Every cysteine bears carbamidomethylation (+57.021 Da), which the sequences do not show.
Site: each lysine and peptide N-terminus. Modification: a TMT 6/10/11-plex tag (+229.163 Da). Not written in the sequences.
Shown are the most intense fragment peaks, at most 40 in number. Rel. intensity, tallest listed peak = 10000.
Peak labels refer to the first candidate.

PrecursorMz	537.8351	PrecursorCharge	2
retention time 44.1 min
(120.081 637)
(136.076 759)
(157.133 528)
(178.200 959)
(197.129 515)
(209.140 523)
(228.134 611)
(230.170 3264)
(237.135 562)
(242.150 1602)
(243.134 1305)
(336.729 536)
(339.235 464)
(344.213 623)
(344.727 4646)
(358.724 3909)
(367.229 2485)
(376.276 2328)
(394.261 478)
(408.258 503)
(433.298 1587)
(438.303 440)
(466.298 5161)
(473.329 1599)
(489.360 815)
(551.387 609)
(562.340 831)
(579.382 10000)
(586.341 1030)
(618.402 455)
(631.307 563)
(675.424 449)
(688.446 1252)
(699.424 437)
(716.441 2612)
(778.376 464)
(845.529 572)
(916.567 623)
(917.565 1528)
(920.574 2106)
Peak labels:
367.229: b1
466.298: b2
579.382: b3
716.441: b4
358.724: b4²⁺
408.258: b5²⁺
242.150: y2-H2O
243.134: y2-NH3
339.235: a1
438.303: a2
551.387: a3
688.446: a4
209.140: internal HV-CO
228.134: internal VQ
237.135: internal HV
230.170: intact tag
Top hit: HVLHVQL
Match probability: 90%
Molecular formula: C47[13C]4H84N13[15N]O11 | Matched intensity: 58% | Bond coverage: 5 of 6 | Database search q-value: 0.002 | Protein: Delta(3,5)-Delta(2,4)-dienoyl-CoA isomerase, mitochondrial (Ech1, O35459) | Precursor neutral mass: 1073.656 Da | Termini: one end was not made by the enzyme | Order taken from the database: Q6-L7

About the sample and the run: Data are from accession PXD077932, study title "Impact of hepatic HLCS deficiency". The sample comes from Mus musculus. Recorded for this sample: run type: fraction series; material: liver; genotype: Hlcs floxed; time: 24 h fasted; tmt mix: eGFP-injected control and iCre-injected Hlcs liver knockout; fraction: 5. The proteins underwent trypsin digestion. Data were collected with HCD fragmentation on Orbitrap Fusion Lumos.